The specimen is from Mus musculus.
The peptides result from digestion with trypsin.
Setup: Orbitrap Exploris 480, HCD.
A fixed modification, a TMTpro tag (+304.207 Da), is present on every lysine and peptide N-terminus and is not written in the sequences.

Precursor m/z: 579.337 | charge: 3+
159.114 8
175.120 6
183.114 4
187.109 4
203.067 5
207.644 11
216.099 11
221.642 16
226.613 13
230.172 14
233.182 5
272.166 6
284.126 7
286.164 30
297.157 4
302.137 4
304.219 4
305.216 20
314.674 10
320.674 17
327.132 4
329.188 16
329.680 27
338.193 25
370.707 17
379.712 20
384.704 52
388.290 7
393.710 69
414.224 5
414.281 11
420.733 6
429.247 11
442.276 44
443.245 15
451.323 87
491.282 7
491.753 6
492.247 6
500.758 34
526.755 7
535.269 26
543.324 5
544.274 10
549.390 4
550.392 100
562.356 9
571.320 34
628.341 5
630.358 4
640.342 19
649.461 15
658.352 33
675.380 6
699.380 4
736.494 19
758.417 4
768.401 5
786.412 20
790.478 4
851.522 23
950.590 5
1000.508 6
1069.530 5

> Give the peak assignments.
451.32 is y1 +K, 550.39 is y2 +V, 649.46 is y3 +V, 736.49 is y4 +S, 851.52 is y5 +D, 950.59 is y6 +V, 442.28 is b1 +H, 221.64 is b1++, 571.32 is b2 +E, 286.16 is b2++, 658.35 is b3 +S, 329.68 is b3++, 786.41 is b4 +Q, 393.71 is b4++, 443.25 is b5++ +V, 1000.51 is b6 +D, 500.76 is b6++, 544.27 is b7++ +S, 640.34 is b3-H2O, 320.67 is b3-H2O++, 768.40 is b4-H2O, 384.70 is b4-H2O++, 491.75 is b6-H2O++, 492.25 is b6-NH3++, 1069.53 is b7-H2O, 535.27 is b7-H2O++, 414.28 is a1, 543.32 is a2, 630.36 is a3, 758.42 is a4, 159.11 is internal SV-CO, 187.11 is internal SV, 203.07 is internal DS, 216.10 is internal SQ, 284.13 is internal VDS-H2O, 302.14 is internal VDS, 305.22 is cleaved tag

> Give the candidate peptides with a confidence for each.
HESQVDSVVK
Confidence: secure

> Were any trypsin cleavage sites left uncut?
No missed sites.

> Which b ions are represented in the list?
b1, b2, b3, b4, b5, b6 and b7.

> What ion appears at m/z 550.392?
Peak at m/z 550.392, assigned y2: the last 2 residues (VK), charge 1+.